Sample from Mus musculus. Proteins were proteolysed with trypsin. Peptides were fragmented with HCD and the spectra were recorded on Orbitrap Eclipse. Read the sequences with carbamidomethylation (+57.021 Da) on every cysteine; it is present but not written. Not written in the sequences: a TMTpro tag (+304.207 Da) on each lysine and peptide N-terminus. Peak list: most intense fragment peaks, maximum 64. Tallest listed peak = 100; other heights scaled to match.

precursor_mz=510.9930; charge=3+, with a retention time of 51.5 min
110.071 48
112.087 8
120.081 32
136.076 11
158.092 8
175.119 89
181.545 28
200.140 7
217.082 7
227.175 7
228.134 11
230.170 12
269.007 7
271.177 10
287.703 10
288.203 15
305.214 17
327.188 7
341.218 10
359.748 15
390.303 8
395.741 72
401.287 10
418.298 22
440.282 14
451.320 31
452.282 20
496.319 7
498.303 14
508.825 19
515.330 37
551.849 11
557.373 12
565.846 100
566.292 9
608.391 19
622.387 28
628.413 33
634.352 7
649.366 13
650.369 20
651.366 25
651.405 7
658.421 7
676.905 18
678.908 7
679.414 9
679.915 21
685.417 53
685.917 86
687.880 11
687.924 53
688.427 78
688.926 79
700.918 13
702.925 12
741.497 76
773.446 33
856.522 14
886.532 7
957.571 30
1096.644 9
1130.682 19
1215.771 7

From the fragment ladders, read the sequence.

Precursor: m/z 510.9930; charge: 3+; neutral mass: 1529.957 Da.

Reading from the C-terminal end, the y series starts at water plus a proton (19.018):
y1 175.119: +156.101 = R
y2 288.203: +113.084 = L/I
y3 401.287: +113.084 = L/I
y4 515.330: +114.043 = N
y5 628.413: +113.083 = L/I
y6 741.497: +113.084 = L/I
y7 856.522: +115.025 = D
y8 957.571: +101.049 = T
Final y -> MH+: 573.39 = perhaps L/I + R, after taking off the terminal +304.21 (order unknown)

Start at 1.007 (a proton) and follow the b series from the N-terminus:
b1 418.298: +417.291 = L/I with the terminal +304.21
b ion 1130.682: +712.384 = an unresolved gap
Gap between the last b ion and the whole peptide (MH+, less water): 382.27 = an unresolved gap

Between the cleavages of b 418.298 and y 957.571, by the precursor mass: 156.10 = R

Calculated mass 1529.958 Da; matched peptide LRTDLLNIIR. These steps cannot tell L from I.

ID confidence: 99%
Annotated peaks: 112.087 = R-NH3 immonium | 158.092 = y1-NH3 | 175.119 = y1 | 200.140 = internal LN-CO | 217.082 = internal TD | 227.175 = internal LL | 228.134 = internal LN | 271.177 = y2-NH3 | 287.703 = b2++ | 288.203 = y2 | 305.214 = cleaved tag | 341.218 = internal LLN | 390.303 = a1 | 395.741 = b4++ | 401.287 = y3 | 418.298 = b1 | 452.282 = b5++ | 498.303 = y4-NH3 | 508.825 = b6++ | 515.330 = y4 | 557.373 = b2-NH3 | 565.846 = b7++ | 622.387 = b8++ | 628.413 = y5 | 658.421 = b3-NH3 | 741.497 = y6 | 773.446 = b4-NH3 | 856.522 = y7 | 886.532 = b5-NH3 | 957.571 = y8 | 1096.644 = y9-NH3 | 1130.682 = b7